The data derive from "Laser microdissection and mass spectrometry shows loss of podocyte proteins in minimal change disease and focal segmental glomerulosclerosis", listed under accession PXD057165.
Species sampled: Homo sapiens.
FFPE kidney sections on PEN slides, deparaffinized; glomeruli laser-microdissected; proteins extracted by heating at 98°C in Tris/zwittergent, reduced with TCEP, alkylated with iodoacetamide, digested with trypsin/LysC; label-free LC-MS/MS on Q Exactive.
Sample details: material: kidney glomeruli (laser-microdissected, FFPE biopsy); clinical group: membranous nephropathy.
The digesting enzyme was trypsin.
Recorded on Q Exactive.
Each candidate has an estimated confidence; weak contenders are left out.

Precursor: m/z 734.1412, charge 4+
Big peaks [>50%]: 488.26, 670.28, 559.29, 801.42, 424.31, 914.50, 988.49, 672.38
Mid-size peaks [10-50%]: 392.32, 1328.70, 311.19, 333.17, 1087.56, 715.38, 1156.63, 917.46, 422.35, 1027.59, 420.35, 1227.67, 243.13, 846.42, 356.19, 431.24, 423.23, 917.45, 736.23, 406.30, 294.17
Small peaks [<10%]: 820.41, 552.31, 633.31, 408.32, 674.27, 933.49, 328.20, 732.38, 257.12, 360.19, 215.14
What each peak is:
  431.24 y4
  488.26 y5 +G
  559.29 y6 +A
  672.38 y7 +L
  801.42 y8 +E
  914.50 y9 +L
  1027.59 y10 +I
  1156.63 y11 +E
  1227.67 y12 +A
  552.31 b7
  715.38 b8 +Y
  846.42 b9 +M
  917.46 b10 +A
  988.49 b11 +A
  1087.56 b12 +V
  215.14 int(LT)
  243.13 int(LE)
  257.12 int(NAA)
  360.19 int(PVY)
  633.31 int(PVYMAA)
Interpretation: VGAGAPVYMAAVLEYLTAEILELAGNAAR
Match probability: 99%
Formula: C132H213N33O40S
Precursor mass error: -0.4 ppm
Cleavages seen: 15 of 28
Measured neutral mass: 2932.536 Da
Stretches of unproven order: V1-V7, L13-T17, N26-R29